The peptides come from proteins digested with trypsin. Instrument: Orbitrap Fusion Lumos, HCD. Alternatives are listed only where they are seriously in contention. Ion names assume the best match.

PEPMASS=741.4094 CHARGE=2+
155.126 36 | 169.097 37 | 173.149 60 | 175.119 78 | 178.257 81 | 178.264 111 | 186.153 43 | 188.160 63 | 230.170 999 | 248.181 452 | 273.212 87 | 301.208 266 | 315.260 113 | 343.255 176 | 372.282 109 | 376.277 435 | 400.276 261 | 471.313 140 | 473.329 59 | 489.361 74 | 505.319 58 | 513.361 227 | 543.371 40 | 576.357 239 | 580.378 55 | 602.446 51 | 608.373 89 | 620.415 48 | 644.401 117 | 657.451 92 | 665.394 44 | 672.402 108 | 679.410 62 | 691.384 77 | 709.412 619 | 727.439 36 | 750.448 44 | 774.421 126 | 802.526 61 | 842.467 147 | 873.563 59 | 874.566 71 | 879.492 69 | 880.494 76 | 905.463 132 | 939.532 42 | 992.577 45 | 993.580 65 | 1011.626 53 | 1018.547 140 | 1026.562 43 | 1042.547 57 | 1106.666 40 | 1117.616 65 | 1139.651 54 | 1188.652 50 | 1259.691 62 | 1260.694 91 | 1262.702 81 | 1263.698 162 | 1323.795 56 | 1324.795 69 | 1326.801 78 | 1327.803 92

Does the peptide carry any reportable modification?
Yes. Present: a TMT 6/10/11-plex tag on the N-terminus, oxidation on M5 and a TMT 6/10/11-plex tag on K9.

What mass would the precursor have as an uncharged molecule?
The m/z less the proton mass (1.00728), all multiplied by 2, is 1480.804 Da.

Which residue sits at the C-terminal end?
Lysine, K.

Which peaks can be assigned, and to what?
376.277: y1
505.319: y2
576.357: y3
691.384: y4
301.208: b1
400.276: b2
513.361: b3
644.401: b4
774.421: y5-CH4SO
905.463: y6-CH4SO
1018.547: y7-CH4SO
1117.616: y8-CH4SO
727.439: b5-CH4SO
842.467: b6-CH4SO
1042.547: b8-CH4SO
273.212: a1
372.282: a2
709.412: parent-CH4SO++
230.170: whole tag

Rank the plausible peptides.
1. [TMT6plex]-AVLMM[Oxidation]DAEK[TMT6plex] (confidence 95%)
Another precursor seems to contribute: [TMT6plex]-LQHAAELIK[TMT6plex], charge 2, m/z 740.97; its peaks: b2 471.313, y2 489.361, y3 602.446, b3 608.373, b4 679.410, b5 750.448, y5 802.526, y6 873.563, b6 879.492, b7 992.577